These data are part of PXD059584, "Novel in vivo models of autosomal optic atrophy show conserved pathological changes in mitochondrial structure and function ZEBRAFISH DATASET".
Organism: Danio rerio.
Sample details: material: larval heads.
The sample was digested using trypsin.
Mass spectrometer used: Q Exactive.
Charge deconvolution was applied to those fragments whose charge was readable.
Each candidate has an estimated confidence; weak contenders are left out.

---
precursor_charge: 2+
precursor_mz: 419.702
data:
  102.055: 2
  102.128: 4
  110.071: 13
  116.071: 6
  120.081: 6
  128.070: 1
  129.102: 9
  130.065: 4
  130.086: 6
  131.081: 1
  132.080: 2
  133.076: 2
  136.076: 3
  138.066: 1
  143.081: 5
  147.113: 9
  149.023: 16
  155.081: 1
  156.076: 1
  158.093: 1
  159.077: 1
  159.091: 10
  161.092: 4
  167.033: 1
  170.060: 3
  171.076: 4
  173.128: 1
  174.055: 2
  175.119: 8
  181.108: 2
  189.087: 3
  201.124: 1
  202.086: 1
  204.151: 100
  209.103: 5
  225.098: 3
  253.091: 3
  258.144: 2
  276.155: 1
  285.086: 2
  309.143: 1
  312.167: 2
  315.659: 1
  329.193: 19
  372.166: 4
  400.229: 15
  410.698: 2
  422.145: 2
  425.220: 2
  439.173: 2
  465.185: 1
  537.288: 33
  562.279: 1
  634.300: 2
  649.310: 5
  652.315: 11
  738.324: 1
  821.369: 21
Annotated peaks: [(110.071, "immonium H"), (158.093, "y1-NH3"), (159.091, "immonium W"), (175.119, "y1"), (312.167, "y3-NH3"), (329.193, "y3"), (400.229, "y4"), (410.698, "prec-H2O++"), (439.173, "b3"), (537.288, "y5"), (634.300, "y6-H2O"), (652.315, "y6")]
Hits:
* WDHAPGR (0.99)
Modifications: none | Share of listed intensity explained: 31% | Cleavages seen: 5 of 6 | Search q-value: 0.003 | From protein: Collagen alpha-1(XII) chain (col12a1a, A0AB32TBL0) | Protein positions: 1773-1779 | Organism: Danio rerio | Observed mass: 837.389 Da